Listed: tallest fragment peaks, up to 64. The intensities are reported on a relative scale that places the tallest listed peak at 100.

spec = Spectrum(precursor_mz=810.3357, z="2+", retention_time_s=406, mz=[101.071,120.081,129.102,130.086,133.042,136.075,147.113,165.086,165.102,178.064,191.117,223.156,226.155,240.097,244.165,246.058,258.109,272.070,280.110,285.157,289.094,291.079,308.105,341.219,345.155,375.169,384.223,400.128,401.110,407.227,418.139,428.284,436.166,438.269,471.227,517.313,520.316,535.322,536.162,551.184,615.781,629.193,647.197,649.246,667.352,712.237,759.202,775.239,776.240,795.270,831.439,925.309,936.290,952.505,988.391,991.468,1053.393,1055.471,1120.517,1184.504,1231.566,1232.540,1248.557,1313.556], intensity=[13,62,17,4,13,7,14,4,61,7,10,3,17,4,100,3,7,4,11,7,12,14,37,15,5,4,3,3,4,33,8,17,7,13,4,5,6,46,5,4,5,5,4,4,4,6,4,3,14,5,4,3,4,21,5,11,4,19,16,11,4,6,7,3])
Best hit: FC(cam)QEC(cam)NNM(ox)LYPK
Assignment confidence: 99%
Modifications: carbamidomethylation on C2, carbamidomethylation on C5 and oxidation on M8
Chemical formula: C68H102N18O22S3
Theoretical neutral mass: 1618.6578 Da
Precursor mass error: -0.6 ppm
Order not fixed by the main ion series: F1-C2, C5-N7
Marked peaks:
ion	m/z
immonium Q	101.071
immonium F	120.081
y1-H2O+	129.102
y1-NH3+	130.086
immonium C(cam)	133.042
immonium Y	136.075
y1+	147.113
y2-H2O+	226.155
QE-H2O internal	240.097
y2+	244.165
QE internal	258.109
a2+	280.110
C(cam)Q internal	289.094
b2+	308.105
NM(ox)L internal	375.169
C(cam)QE-H2O internal	400.128
y3+	407.227
C(cam)QE internal	418.139
b3+	436.166
y4+	520.316
C(cam)NNM(ox) internal	536.162
y5+	667.352
y7-CH4SO+	831.439
b7-NH3+	936.290
y8-CH4SO+	991.468
y8+	1055.471
y9+	1184.504
y10-CH4SO+	1248.557

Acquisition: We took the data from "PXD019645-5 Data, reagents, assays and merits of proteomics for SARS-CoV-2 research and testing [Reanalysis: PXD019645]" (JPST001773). Digested with trypsin. Mass spectrometer used: Orbitrap Fusion Lumos.